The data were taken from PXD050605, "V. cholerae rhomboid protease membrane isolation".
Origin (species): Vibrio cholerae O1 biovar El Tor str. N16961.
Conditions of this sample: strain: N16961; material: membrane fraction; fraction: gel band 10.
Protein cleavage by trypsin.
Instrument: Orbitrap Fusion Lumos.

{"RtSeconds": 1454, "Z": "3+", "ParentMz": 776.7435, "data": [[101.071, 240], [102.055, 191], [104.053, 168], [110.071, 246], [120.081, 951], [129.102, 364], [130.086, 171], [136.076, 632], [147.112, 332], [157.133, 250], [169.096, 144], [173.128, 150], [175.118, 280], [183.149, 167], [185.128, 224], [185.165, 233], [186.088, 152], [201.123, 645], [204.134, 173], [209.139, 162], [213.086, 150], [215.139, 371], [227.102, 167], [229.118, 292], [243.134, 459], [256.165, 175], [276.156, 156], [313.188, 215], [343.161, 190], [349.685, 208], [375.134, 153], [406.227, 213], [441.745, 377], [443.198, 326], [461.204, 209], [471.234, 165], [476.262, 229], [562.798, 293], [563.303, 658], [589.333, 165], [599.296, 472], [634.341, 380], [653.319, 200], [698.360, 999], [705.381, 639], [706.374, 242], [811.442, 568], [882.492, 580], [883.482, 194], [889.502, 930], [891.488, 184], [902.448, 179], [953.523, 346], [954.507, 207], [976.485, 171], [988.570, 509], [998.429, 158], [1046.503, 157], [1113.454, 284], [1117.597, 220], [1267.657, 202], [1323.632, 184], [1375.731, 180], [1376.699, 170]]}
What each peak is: y1 +K at 147.112; y2 +E at 276.156; y5 +STV at 563.303; y6 +A at 634.341; y7 +A at 705.381; y9 +IA at 889.502; y10 +V at 988.570; y11 +E at 1117.597; y14 +NGS at 1375.731; b4 at 471.234; b5 +Q at 599.296; b6 +V at 698.360; b6 2+ at 349.685; b7 +I at 811.442; b7 2+ at 406.227; b8 +A at 882.492; b8 2+ at 441.745; b9 +A at 953.523; b11 2+ +NG at 562.798; b18 2+ at 883.482; y1-H2O at 129.102; y1-NH3 at 130.086; b13-NH3 at 1323.632; a2 at 209.139; internal-IA-CO at 157.133; internal-TV-CO at 173.128; internal-IA at 185.128; internal-AN at 186.088; internal-TV at 201.123; internal-EV at 229.118; internal-IAA at 256.165; immonium Q at 101.071; immonium E at 102.055; immonium H at 110.071; immonium Y at 136.076
Top candidate: HVYAQVIAANGSEVIAAASTVEK
Confidence in the match: 0.99
Molecular formula: C102H166N28O34
Calculated monoisotopic mass: 2327.2121 Da
Precursor mass error: -1.5 ppm
Share of listed intensity explained: 64%
Cleavages seen: 15 of 22
Precursor neutral mass: 2327.209 Da
Residues the ladder does not order: H1-A4, N10-G11, I15-A16, S19-V21